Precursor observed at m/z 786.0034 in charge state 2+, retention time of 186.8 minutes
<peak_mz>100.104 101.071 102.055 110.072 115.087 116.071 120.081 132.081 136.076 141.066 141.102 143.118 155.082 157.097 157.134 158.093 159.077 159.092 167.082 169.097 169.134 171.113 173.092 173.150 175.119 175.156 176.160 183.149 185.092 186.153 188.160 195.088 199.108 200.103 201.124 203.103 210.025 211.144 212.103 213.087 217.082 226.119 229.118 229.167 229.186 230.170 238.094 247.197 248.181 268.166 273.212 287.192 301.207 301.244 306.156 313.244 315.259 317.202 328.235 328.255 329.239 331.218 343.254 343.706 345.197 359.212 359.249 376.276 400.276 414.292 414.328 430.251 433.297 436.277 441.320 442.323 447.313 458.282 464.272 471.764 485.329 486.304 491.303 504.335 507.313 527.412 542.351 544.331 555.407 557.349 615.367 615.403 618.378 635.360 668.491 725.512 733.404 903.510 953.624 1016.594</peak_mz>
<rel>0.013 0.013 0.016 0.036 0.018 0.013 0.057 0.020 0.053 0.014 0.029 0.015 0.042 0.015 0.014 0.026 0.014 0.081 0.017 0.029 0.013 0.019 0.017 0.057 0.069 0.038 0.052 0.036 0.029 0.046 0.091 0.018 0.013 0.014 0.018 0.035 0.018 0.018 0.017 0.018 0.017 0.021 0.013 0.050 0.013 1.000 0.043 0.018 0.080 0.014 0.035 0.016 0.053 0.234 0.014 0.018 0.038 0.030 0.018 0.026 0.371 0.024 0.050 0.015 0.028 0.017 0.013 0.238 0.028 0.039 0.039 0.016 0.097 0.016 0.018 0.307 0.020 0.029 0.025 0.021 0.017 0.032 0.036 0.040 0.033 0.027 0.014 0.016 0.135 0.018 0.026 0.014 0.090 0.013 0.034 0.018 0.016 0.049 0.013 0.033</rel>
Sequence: (+229.16)-VLILGLDNAGK(+229.16), 0.99
PTMs: a TMT 6/10/11-plex tag on the N-terminus and a TMT 6/10/11-plex tag on K11
Formula: C66[13C]8H129N15[15N]2O19
Backbone bonds with an ion: 10 of 10
Source protein: ARL1, ARF-like GTPase (ARL1, R1CCE6)
Protein positions: 20-30
Measured neutral mass: 1569.992 Da
Order not shown by the fragments: none
Marked peaks: 230.170 (whole tag); 301.244 (a1); 329.239 (b1); 359.249 (y1-NH3); 376.276 (y1); 414.328 (a2); 433.297 (y2); 442.323 (b2); 504.335 (y3); 527.412 (a3); 555.407 (b3); 618.378 (y4); 668.491 (b4); 725.512 (b5); 733.404 (y5); 903.510 (y7); 953.624 (b7); 1016.594 (y8)

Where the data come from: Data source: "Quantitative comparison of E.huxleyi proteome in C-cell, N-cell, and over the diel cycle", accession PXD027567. The specimen is from Emiliania huxleyi. The peptides come from proteins digested with trypsin. Spectra were acquired by HCD fragmentation; the instrument was Q Exactive HF.